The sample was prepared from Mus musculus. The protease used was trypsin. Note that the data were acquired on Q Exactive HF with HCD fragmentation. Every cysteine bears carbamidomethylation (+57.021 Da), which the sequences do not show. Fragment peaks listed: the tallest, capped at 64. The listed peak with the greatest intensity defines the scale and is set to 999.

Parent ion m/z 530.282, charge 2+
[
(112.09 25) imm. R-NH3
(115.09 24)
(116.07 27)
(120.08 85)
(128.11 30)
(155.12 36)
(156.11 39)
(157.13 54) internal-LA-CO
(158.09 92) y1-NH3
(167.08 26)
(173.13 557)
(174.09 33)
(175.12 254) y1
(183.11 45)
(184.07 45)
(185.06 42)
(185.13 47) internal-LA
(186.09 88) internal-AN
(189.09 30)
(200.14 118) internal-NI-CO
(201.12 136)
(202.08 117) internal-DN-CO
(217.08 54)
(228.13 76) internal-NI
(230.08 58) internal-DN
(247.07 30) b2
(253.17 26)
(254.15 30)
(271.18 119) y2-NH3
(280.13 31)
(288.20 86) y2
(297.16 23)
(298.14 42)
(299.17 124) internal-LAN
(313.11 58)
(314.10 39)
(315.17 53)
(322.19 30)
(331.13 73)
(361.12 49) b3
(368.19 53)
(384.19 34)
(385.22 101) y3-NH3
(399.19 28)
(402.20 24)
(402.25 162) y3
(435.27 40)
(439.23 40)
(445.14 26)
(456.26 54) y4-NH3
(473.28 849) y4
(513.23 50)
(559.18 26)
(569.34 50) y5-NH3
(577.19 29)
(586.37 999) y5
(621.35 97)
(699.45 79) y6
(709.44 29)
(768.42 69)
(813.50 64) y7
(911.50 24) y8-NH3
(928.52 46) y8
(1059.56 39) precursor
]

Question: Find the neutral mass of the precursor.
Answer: 1058.549 Da [(m/z − 1.00728) × 2].

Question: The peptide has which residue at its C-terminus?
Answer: That is arginine (R).

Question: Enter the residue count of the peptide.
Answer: The peptide has 9 residues.

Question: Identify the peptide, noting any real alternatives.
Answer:
1) MDNILANLR - fairly confident, 90%